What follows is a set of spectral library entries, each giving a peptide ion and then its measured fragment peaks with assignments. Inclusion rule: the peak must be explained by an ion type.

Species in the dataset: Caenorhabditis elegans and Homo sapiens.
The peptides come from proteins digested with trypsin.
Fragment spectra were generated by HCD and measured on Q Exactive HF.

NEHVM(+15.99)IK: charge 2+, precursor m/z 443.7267
m/z = 72.081; rel = 100; assignment = Imm-V
m/z = 84.045; rel = 14; assignment = Imm-E-H2O
m/z = 84.081; rel = 61; assignment = Imm-K-NH3
m/z = 86.097; rel = 72; assignment = Imm-L/I
m/z = 87.056; rel = 40; assignment = a1+
m/z = 102.056; rel = 22; assignment = Imm-E
m/z = 110.072; rel = 62; assignment = Imm-H
m/z = 129.103; rel = 97; assignment = y1-H2O+
m/z = 130.087; rel = 55; assignment = y1-NH3+
m/z = 147.113; rel = 93; assignment = y1+
m/z = 216.099; rel = 27; assignment = a2+
m/z = 226.082; rel = 8; assignment = b2-H2O+
m/z = 260.197; rel = 10; assignment = y2+
m/z = 290.184; rel = 17; assignment = y5-CH4SO++
m/z = 322.185; rel = 23; assignment = y5++
m/z = 363.140; rel = 6; assignment = b3-H2O+
m/z = 377.699; rel = 10; assignment = y6-H2O++
m/z = 381.153; rel = 11; assignment = b3+
m/z = 407.232; rel = 15; assignment = y3+
m/z = 411.727; rel = 6; assignment = precursor-CH4SO++
m/z = 435.210; rel = 7; assignment = precursor-NH3++
m/z = 480.224; rel = 6; assignment = b4+
m/z = 506.301; rel = 14; assignment = y4+
m/z = 579.362; rel = 10; assignment = y5-CH4SO+
m/z = 626.330; rel = 8; assignment = y5-NH3+
m/z = 643.357; rel = 17; assignment = y5+
Match confidence: near certain, 99%

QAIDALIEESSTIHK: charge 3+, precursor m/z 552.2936
m/z = 129.103; rel = 80; assignment = y1-H2O+
m/z = 130.087; rel = 62; assignment = y1-NH3+
m/z = 147.113; rel = 100; assignment = y1+
m/z = 172.108; rel = 14; assignment = a2+
m/z = 200.104; rel = 14; assignment = b2+
m/z = 266.161; rel = 29; assignment = y2-H2O+
m/z = 284.171; rel = 70; assignment = y2+
m/z = 397.257; rel = 17; assignment = y3+
m/z = 410.203; rel = 16; assignment = b4-H2O+
m/z = 411.188; rel = 19; assignment = b4-NH3+
m/z = 481.241; rel = 43; assignment = b5-H2O+
m/z = 482.231; rel = 26; assignment = b5-NH3+
m/z = 499.249; rel = 29; assignment = b5+
m/z = 585.332; rel = 14; assignment = y5+
m/z = 594.327; rel = 41; assignment = b6-H2O+
m/z = 612.330; rel = 19; assignment = b6+
m/z = 672.371; rel = 34; assignment = y6+
m/z = 801.413; rel = 33; assignment = y7+
m/z = 912.440; rel = 19; assignment = y8-H2O+
m/z = 930.457; rel = 61; assignment = y8+
m/z = 1043.551; rel = 16; assignment = y9+
Match confidence: near certain, 99%

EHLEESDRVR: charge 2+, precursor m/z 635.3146
m/z = 102.055; rel = 14; assignment = a1+
m/z = 110.072; rel = 28; assignment = Imm-H
m/z = 112.087; rel = 7; assignment = Imm-R-NH3
m/z = 158.093; rel = 5; assignment = y1-NH3+
m/z = 175.119; rel = 44; assignment = y1+
m/z = 239.114; rel = 8; assignment = a2+
m/z = 249.099; rel = 52; assignment = b2-H2O+
m/z = 267.109; rel = 73; assignment = b2+
m/z = 274.187; rel = 11; assignment = y2+
m/z = 362.183; rel = 11; assignment = b3-H2O+
m/z = 380.194; rel = 22; assignment = b3+
m/z = 430.290; rel = 27; assignment = y3+
m/z = 502.264; rel = 13; assignment = y8++
m/z = 509.236; rel = 4; assignment = b4+
m/z = 561.788; rel = 6; assignment = y9-H2O++
m/z = 562.280; rel = 9; assignment = y9-NH3++
m/z = 570.792; rel = 43; assignment = y9++
m/z = 615.322; rel = 6; assignment = y5-NH3+
m/z = 620.268; rel = 5; assignment = b5-H2O+
m/z = 626.308; rel = 100; assignment = precursor-H2O++
m/z = 743.380; rel = 4; assignment = y6-H2O+
m/z = 744.366; rel = 8; assignment = y6-NH3+
m/z = 822.328; rel = 5; assignment = b7-H2O+
m/z = 840.339; rel = 5; assignment = b7+
m/z = 872.422; rel = 8; assignment = y7-H2O+
m/z = 873.408; rel = 16; assignment = y7-NH3+
m/z = 890.429; rel = 6; assignment = y7+
m/z = 986.490; rel = 17; assignment = y8-NH3+
m/z = 996.448; rel = 5; assignment = b8+
m/z = 1003.516; rel = 10; assignment = y8+
Match confidence: near certain, 99%

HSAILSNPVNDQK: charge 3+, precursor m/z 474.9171
m/z = 101.071; rel = 15; assignment = Imm-Q
m/z = 110.072; rel = 100; assignment = Imm-H
m/z = 129.102; rel = 73; assignment = y1-H2O+
m/z = 130.087; rel = 32; assignment = y1-NH3+
m/z = 147.113; rel = 64; assignment = y1+
m/z = 225.099; rel = 40; assignment = b2+
m/z = 257.161; rel = 21; assignment = y2-H2O+
m/z = 258.145; rel = 50; assignment = y2-NH3+
m/z = 275.171; rel = 24; assignment = y2+
m/z = 296.135; rel = 37; assignment = b3+
m/z = 311.172; rel = 12; assignment = internal NPV
m/z = 350.685; rel = 33; assignment = y6++
m/z = 381.225; rel = 20; assignment = a4+
m/z = 390.199; rel = 8; assignment = y3+
m/z = 409.220; rel = 95; assignment = b4+
m/z = 426.198; rel = 23; assignment = internal PVND
m/z = 487.216; rel = 9; assignment = y4-NH3+
m/z = 494.309; rel = 9; assignment = a5+
m/z = 522.304; rel = 26; assignment = b5+
m/z = 591.332; rel = 20; assignment = b6-H2O+
m/z = 603.310; rel = 18; assignment = y5+
m/z = 700.364; rel = 53; assignment = y6+
m/z = 705.365; rel = 8; assignment = b7-H2O+
m/z = 723.378; rel = 9; assignment = b7+
Match confidence: near certain, 99%

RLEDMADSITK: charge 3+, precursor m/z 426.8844
m/z = 102.055; rel = 10; assignment = Imm-E
m/z = 104.053; rel = 52; assignment = Imm-M
m/z = 112.087; rel = 5; assignment = Imm-R-NH3
m/z = 129.103; rel = 44; assignment = y1-H2O+
m/z = 130.087; rel = 26; assignment = y1-NH3+
m/z = 147.113; rel = 37; assignment = y1+
m/z = 230.149; rel = 11; assignment = y2-H2O+
m/z = 242.197; rel = 3; assignment = a2+
m/z = 248.161; rel = 42; assignment = y2+
m/z = 270.192; rel = 8; assignment = b2+
m/z = 274.103; rel = 8; assignment = internal ADS
m/z = 361.244; rel = 5; assignment = y3+
m/z = 399.236; rel = 13; assignment = b3+
m/z = 448.276; rel = 14; assignment = y4+
m/z = 496.253; rel = 4; assignment = b4-H2O+
m/z = 497.238; rel = 4; assignment = b4-NH3+
m/z = 514.263; rel = 100; assignment = b4+
m/z = 563.305; rel = 21; assignment = y5+
m/z = 634.341; rel = 19; assignment = y6+
m/z = 645.304; rel = 21; assignment = b5+
Match confidence: near certain, 99%

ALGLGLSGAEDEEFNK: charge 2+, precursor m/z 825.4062
m/z = 120.081; rel = 76; assignment = Imm-F
m/z = 129.103; rel = 63; assignment = y1-H2O+
m/z = 130.087; rel = 26; assignment = y1-NH3+
m/z = 147.113; rel = 63; assignment = y1+
m/z = 157.134; rel = 51; assignment = a2+
m/z = 185.128; rel = 51; assignment = b2+
m/z = 216.098; rel = 27; assignment = internal SGA
m/z = 228.134; rel = 38; assignment = internal GLG
m/z = 240.135; rel = 16; assignment = internal GLS-H2O
m/z = 242.150; rel = 100; assignment = b3+
m/z = 258.110; rel = 13; assignment = internal GAE
m/z = 258.145; rel = 15; assignment = internal GLS
m/z = 261.155; rel = 24; assignment = y2+
m/z = 384.262; rel = 22; assignment = a5+
m/z = 408.225; rel = 27; assignment = y3+
m/z = 412.255; rel = 19; assignment = b5+
m/z = 537.268; rel = 14; assignment = y4+
m/z = 666.313; rel = 18; assignment = y5+
m/z = 910.389; rel = 16; assignment = y7+
m/z = 1038.449; rel = 44; assignment = y9+
m/z = 1125.471; rel = 68; assignment = y10+
m/z = 1238.548; rel = 13; assignment = y11+
m/z = 1295.582; rel = 37; assignment = y12+
Match confidence: near certain, 99%